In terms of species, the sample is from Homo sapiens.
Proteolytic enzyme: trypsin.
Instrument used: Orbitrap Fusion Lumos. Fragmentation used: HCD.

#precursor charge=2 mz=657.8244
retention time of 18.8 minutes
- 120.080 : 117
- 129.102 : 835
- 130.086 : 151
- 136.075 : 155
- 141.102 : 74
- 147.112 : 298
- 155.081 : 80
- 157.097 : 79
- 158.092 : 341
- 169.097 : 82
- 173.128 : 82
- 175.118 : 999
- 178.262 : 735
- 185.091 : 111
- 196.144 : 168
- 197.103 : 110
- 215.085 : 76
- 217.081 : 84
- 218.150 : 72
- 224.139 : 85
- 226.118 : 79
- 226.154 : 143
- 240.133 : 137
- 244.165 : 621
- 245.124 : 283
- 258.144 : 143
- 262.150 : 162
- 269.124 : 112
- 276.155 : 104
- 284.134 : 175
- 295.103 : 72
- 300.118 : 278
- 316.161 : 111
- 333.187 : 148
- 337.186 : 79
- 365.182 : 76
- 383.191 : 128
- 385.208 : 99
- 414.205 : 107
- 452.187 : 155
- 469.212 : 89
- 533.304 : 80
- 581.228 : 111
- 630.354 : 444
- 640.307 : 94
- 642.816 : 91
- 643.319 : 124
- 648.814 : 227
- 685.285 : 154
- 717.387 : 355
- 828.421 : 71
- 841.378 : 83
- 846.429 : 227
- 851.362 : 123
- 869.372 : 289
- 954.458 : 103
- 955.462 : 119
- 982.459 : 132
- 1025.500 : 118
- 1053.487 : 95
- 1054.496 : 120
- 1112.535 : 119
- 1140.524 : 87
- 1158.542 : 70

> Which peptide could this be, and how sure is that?
(pyro)-QGSGRESPSLASR, probability 99%

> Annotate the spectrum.
y1 175.118
y2 262.150
y3 333.187
y5 533.304
y6 630.354
y7 717.387
y8 846.429
b5 469.212
b7 685.285
b9 869.372
b10 982.459
b11 1053.487
b12 1140.524
y1-NH3 158.092
y2-NH3 245.124
y3-NH3 316.161
y8-H2O 828.421
b4-H2O 295.103
b5-NH3 452.187
b6-NH3 581.228
b9-H2O 851.362
a9 841.378
a10 954.458
a11 1025.500
a12 1112.535
precursor-H2O++ 648.814
internal SP-CO 157.097
internal SP 185.091
internal ES 217.081
internal SPSL 385.208
a10 M+1 955.462
b11 M+1 1054.496

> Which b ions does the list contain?
b5, b7, b9, b10, b11 and b12.

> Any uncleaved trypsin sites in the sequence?
1: after R5.